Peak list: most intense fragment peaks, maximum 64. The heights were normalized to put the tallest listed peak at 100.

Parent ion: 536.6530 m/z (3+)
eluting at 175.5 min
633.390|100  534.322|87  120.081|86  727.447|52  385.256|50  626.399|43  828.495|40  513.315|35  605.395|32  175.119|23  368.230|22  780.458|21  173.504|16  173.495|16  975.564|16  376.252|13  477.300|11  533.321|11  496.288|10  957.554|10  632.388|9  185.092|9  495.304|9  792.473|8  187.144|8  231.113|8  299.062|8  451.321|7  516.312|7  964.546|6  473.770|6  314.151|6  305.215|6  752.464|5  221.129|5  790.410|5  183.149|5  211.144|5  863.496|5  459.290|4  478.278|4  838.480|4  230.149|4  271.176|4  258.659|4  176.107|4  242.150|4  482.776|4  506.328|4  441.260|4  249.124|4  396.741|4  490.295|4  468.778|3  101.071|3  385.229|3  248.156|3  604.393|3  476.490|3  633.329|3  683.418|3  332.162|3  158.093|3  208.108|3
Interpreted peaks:
175.119 y1 +R
385.256 y3 +PL
513.315 y4 +Q
626.399 y5 +L
727.447 y6 +T
828.495 y7 +T
975.564 y8 +F
376.252 b1 +[TMTpro]-A
477.300 b2 +T
534.322 b3 +G
633.390 b4 +V
780.458 b5 +F
158.093 y1-17
271.176 y2-17
368.230 y3-17
495.304 y4-18
496.288 y4-17
957.554 y8-18
459.290 b2-18
516.312 b3-18
863.496 b6-18
964.546 b7-18
506.328 a3
605.395 a4
752.464 a5
183.149 int. PL-28
211.144 int. PL
221.129 int. FT-28
231.113 int. FT-18
242.150 int. LQ
249.124 int. FT
101.071 imm. Q
120.081 imm. F
305.215 tag ion
Possible peptides:
  [TMTpro]-ATGVFTTLQPLR | firm, 99%
Mods: a TMTpro tag on the N-terminus; Monoisotopic mass: 1606.9367 Da; Precursor error: +0.3 ppm; Matched intensity: 81%; Bonds covered: 10 of 11; Organism: Mus musculus; Measured neutral mass: 1606.937 Da

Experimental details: The sample is from Mus musculus. Protein digestion was performed with trypsin. Peptides were fragmented with HCD and the spectra were recorded on Orbitrap Fusion.